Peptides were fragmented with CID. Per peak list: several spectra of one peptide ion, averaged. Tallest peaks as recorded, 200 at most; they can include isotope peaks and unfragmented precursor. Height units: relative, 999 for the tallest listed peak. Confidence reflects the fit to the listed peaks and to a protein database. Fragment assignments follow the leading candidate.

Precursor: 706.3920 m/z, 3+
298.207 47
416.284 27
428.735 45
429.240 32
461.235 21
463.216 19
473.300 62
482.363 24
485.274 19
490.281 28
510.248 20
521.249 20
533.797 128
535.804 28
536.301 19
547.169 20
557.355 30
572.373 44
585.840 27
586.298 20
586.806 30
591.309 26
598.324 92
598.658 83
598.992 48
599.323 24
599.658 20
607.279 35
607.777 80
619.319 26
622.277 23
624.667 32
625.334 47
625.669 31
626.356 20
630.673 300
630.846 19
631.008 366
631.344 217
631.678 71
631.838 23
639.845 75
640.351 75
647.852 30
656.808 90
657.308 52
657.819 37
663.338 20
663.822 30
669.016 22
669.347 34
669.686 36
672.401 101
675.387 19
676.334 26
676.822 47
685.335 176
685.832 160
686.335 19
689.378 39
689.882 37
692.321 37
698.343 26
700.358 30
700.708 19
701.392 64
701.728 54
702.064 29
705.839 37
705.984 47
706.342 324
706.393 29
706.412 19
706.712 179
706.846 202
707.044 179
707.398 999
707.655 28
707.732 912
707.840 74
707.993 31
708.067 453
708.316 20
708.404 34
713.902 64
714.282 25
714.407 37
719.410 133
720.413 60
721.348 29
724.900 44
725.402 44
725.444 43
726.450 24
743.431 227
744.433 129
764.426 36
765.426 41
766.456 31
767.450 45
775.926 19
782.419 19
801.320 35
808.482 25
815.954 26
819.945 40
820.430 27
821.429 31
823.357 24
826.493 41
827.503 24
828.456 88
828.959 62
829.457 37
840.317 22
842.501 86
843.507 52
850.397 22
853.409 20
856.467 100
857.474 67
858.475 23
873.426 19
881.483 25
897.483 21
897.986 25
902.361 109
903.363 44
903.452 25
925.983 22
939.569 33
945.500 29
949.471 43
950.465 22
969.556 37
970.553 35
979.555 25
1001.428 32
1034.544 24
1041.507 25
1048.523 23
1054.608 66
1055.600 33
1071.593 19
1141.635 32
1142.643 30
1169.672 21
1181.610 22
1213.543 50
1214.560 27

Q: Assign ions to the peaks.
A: 719.410 y6 | 856.467 y7 | 428.735 y7²⁺ | 969.556 y8 | 485.274 y8²⁺ | 535.804 y9²⁺ | 1169.672 y10 | 713.902 y13²⁺ | 764.426 y14²⁺ | 828.456 y15²⁺ | 598.324 y16³⁺ | 945.500 y17²⁺ | 630.673 y17³⁺ | 626.356 y11-NH3²⁺ | 819.945 y15-NH3²⁺ | 700.708 precursor-NH3³⁺ | 706.393 precursor³⁺ | 429.240 y7²⁺ M+1 | 536.301 y9²⁺ M+1 | 598.658 y16³⁺ M+1 | 598.992 y16³⁺ M+2 | 599.323 y16³⁺ M+3 | 631.008 y17³⁺ M+1 | 631.344 y17³⁺ M+2 | 631.678 y17³⁺ M+3 | 714.407 y13²⁺ M+1 | 720.413 y6 M+1 | 828.959 y15²⁺ M+1 | 829.457 y15²⁺ M+2 | 857.474 y7 M+1 | 858.475 y7 M+2 | 970.553 y8 M+1

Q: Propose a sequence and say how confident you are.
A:
  INPHQTSAVVTLHGQLFVR (prob. 0.99)